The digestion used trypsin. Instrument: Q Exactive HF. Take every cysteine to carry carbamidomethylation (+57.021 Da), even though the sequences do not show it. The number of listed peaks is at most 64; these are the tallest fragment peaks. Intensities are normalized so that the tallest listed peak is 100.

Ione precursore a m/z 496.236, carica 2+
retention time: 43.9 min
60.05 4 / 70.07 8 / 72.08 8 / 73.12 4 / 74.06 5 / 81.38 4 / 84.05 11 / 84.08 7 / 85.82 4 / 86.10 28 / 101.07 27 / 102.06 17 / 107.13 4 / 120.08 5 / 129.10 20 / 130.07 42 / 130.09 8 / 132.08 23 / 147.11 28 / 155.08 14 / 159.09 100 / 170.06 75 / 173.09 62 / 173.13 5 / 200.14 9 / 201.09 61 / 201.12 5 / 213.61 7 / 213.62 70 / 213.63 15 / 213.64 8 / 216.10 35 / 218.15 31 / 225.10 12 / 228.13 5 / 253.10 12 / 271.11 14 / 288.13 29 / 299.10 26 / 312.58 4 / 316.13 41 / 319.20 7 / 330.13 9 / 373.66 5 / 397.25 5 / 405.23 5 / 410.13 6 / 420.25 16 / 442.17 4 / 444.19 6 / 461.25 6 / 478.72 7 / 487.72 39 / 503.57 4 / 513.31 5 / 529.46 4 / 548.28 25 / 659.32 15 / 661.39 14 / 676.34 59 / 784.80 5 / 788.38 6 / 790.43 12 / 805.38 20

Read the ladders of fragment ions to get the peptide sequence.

The precursor is at m/z 496.236, its charge is 2+, and its neutral mass is 990.457 Da.

Start at 19.018 (water plus a proton) and follow the y series from the C-terminus:
y1 147.11: +128.09 = K
y2 218.15: +71.04 = A
y4 461.25: +243.10 = a gap that fits D + Q, or E + N, or G + W (order open)
y5 548.28: +87.03 = S
y6 676.34: +128.06 = Q
y7 805.38: +129.04 = E
What remains between the final y ion and the whole peptide (MH+)? 186.08 = W

We read the b series from the N-terminus, starting from a proton (1.007):
b2 316.13: +315.12 = a gap that fits E + W (order open)
b3 444.19: +128.06 = Q

These steps get as far as WEQS<243.10>AK, leaving the gaps open.

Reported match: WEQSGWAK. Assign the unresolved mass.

243.10: GW, 243.101 by calculation
Whole peptide: calculated 990.456 Da, measured 990.457.

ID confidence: 99%
Ions assigned:
S immonium 60.05
E-H2O immonium 84.05
K-NH3 immonium 84.08
Q immonium 101.07
E immonium 102.06
y1-H2O 129.10
y1-NH3 130.09
y1 147.11
W immonium 159.09
y2-H2O 200.14
y2-NH3 201.12
y2 218.15
a2 288.13
b2 316.13
b3 444.19
y4 461.25
prec-NH3^2 487.72
y5 548.28
y6-NH3 659.32
y6 676.34
y7 805.38